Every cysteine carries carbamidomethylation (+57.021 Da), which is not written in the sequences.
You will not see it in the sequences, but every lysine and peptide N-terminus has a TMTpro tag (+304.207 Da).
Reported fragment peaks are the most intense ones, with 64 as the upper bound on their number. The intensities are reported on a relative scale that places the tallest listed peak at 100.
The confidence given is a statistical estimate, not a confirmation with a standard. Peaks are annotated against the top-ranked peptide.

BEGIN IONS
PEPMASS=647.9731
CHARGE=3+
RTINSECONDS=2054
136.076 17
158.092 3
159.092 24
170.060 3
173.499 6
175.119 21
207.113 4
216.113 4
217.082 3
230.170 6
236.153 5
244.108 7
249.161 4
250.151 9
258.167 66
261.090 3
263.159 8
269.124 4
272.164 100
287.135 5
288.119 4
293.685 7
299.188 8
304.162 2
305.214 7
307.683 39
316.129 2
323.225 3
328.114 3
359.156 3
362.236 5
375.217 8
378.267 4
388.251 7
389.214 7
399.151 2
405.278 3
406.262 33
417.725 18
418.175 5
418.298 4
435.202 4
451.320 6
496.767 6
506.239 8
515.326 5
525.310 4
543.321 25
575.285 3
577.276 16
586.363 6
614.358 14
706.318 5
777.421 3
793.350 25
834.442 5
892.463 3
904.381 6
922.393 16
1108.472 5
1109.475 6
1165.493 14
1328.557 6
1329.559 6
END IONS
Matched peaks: 136.076: immonium Y | 158.092: y1-17 | 159.092: immonium W | 175.119: y1 | 216.113: int GW-28 | 217.082: int ES | 244.108: int GW | 261.090: int ME | 263.159: b2-18^2+ | 272.164: b2^2+ | 287.135: y2-17 | 288.119: int SEA | 304.162: y2 | 305.214: intact tag | 307.683: b3^2+ | 316.129: int WE | 359.156: int SEAA | 378.267: a1 | 389.214: b4^2+ | 406.262: b1 | 417.725: b5^2+ | 418.175: y3-17 | 435.202: y3 | 506.239: y4 | 515.326: a2 | 525.310: b2-18 | 543.321: b2 | 575.285: b7^2+ | 577.276: y5 | 586.363: a3 | 614.358: b3 | 706.318: y6 | 777.421: b4 | 793.350: y7 | 834.442: b5 | 904.381: y8-18 | 922.393: y8 | 1108.472: y9 | 1109.475: y9 isotope | 1165.493: y10 | 1328.557: y11 | 1329.559: y11 isotope
Peptide matches:
1. THAYGWESEAAMER (99%)
PTMs: only the fixed ones
Molecular formula: C78[13C]7H125N21[15N]2O27S
Precursor mass error: -1.9 ppm
Cleavages seen: 13 of 13
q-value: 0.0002
Protein: Cysteine desulfurase (Nfs1, Q99P39)
Location: 86-99
Species: Rattus norvegicus
Neutral mass: 1940.897 Da

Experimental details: Species of origin: Rattus norvegicus. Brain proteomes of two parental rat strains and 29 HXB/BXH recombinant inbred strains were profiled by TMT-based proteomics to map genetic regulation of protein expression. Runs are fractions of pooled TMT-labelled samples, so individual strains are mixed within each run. Sample details: material: whole brain. The digesting enzyme was trypsin. Instrument used: Orbitrap Fusion. Fragmentation used: HCD.